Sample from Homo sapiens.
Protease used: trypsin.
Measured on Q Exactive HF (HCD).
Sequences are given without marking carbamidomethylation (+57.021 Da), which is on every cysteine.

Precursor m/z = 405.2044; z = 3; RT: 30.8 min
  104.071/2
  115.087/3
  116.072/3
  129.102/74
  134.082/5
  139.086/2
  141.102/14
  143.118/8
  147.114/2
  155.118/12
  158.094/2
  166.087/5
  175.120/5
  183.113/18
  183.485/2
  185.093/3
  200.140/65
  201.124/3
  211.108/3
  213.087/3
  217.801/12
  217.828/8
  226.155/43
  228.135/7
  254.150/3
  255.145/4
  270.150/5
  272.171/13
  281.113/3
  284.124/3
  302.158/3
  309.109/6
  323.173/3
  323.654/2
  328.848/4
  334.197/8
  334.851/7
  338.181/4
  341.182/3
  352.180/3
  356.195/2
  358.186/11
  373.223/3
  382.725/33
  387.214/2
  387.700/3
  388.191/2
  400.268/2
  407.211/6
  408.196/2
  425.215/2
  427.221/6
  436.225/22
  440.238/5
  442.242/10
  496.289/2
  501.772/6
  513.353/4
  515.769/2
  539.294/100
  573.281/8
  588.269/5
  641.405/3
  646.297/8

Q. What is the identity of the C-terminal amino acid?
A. R, arginine.

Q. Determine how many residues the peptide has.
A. Peptide length = 10 residues.

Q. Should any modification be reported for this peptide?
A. Yes. Modification entry: oxidation on P6.

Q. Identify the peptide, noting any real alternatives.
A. NIDPKP[+15.9949]CTPR
Confidence in the match: 0.90
Next best: none

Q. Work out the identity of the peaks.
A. 175.120 y1 | 272.171 y2 | 373.223 y3 | 646.297 y5 | 323.654 y5^2+ | 387.700 y6^2+ | 436.225 y7^2+ | 228.135 b2 | 341.182 b6^2+ | 158.094 y1-17 | 255.145 y2-17 | 356.195 y3-17 | 427.221 y7-18^2+ | 211.108 b2-17 | 200.140 a2

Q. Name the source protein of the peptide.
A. DAZ-associated protein 1 (DAZAP1, Q96EP5), residues 79 to 88.